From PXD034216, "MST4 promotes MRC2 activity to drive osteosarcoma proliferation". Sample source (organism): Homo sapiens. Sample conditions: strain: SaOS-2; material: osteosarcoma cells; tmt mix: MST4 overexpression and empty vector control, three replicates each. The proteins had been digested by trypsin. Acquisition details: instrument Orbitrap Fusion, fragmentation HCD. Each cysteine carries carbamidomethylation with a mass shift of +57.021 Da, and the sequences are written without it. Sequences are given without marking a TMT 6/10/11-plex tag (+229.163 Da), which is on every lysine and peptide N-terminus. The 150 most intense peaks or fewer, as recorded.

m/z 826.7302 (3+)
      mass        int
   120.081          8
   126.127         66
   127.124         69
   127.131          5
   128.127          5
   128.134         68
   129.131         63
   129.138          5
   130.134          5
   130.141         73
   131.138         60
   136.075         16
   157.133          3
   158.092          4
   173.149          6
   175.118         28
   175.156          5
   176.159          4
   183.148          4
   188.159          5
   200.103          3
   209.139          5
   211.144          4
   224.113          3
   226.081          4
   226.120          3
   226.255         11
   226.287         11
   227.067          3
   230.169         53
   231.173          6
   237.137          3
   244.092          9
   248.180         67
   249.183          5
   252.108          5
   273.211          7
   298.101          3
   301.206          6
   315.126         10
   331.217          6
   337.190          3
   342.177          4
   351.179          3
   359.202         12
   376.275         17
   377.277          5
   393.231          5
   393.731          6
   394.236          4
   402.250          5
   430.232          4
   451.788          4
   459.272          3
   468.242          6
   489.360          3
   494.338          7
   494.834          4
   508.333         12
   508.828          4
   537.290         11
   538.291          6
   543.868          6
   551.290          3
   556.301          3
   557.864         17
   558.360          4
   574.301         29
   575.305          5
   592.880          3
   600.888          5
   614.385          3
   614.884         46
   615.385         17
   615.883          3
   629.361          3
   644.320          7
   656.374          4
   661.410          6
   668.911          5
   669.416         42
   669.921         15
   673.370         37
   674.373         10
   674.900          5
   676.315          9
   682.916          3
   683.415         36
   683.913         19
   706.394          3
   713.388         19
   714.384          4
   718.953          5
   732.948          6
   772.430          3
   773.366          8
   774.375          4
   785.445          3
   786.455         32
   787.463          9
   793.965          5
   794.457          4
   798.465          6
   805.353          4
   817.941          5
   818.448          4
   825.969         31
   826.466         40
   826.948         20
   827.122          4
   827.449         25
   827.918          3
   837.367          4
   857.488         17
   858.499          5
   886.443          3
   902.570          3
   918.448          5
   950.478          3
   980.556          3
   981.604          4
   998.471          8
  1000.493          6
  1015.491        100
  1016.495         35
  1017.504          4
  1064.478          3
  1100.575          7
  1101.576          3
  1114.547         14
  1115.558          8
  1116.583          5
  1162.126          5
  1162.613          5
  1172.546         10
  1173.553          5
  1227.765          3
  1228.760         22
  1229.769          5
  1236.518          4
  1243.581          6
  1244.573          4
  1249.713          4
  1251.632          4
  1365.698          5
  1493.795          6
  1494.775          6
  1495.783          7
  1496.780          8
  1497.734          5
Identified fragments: 175.118 y1, 359.202 y3, 1064.478 y9, 1236.518 y11, 331.217 b1, 459.272 b2, 574.301 b3, 673.370 b4, 786.455 b5, 857.488 b6, 1100.575 b8, 158.092 y1-NH3, 342.177 y3-NH3, 644.320 y6-CH4SO, 886.443 y8-CH4SO, 230.169 intact tag, 126.127 reporter ion, 127.124 reporter ion, 127.131 reporter ion, 128.127 reporter ion, 128.134 reporter ion, 129.131 reporter ion, 129.138 reporter ion, 130.134 reporter ion, 130.141 reporter ion, 131.138 reporter ion, 231.173 intact tag 13C, 575.305 b3 13C, 674.373 b4 13C, 787.463 b5 13C, 858.499 b6 13C, 1101.576 b8 13C
Candidate peptides:
* TQDVLAQDAAGDNLEM(ox)MAPSR (55%)
* TQDVLAQDAAGDNLEMM(ox)APSR (45%)
Localization is not certain.
Precursor neutral mass: 2477.169 Da